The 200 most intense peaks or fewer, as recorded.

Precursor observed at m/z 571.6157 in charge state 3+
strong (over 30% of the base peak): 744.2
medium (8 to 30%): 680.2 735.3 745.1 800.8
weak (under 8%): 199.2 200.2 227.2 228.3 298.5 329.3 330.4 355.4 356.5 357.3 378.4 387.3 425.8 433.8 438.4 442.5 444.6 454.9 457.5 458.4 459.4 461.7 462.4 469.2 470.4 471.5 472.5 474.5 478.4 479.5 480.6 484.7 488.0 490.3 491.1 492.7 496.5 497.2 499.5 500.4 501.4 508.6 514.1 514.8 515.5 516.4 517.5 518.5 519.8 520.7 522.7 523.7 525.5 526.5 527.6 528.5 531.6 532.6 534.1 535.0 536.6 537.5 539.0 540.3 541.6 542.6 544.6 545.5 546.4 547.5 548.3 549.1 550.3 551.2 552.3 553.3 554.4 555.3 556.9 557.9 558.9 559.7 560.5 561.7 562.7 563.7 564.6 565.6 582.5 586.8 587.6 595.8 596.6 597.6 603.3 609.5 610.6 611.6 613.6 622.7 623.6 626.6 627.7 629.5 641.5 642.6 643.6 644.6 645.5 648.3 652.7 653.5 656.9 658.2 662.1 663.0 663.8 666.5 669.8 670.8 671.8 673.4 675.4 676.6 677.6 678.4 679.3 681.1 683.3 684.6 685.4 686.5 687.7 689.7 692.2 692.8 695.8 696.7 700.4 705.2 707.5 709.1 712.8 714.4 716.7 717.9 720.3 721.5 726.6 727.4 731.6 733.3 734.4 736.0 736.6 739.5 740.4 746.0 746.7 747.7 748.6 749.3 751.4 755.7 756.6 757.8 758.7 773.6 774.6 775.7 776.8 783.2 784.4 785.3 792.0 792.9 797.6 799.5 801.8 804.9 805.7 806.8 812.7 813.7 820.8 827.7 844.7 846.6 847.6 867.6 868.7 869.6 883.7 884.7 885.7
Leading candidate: IIQDTDRDFFMSPK
Confidence: 99%
Alternatives: none in contention
Mass error: +0.8 ppm; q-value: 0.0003; Protein match: ATP-dependent Clp protease proteolytic subunit (SELMODRAFT_57153, D8QXZ9); Location: 198-211; Organism: Selaginella moellendorffii; Order not shown by the fragments: T5-K14
Ions assigned:
ion	m/z
y10(2+)	622.7
y11(2+)	680.2
y12(2+)	744.2
y12(3+)	496.5
y13(2+)	800.8
y13(3+)	534.1
y9-H2O(2+)	562.7
a2	199.2

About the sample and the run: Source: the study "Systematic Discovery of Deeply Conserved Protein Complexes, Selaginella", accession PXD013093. Sample: Selaginella moellendorffii. Conditions of this sample: run type: fraction series; material: green tissue; extract: native protein extract, size exclusion chromatography; fraction: SEC fraction 20. Protease used: trypsin. The peptides were measured on Orbitrap Fusion Lumos. The fragment scans are low resolution (about ±0.5 m/z).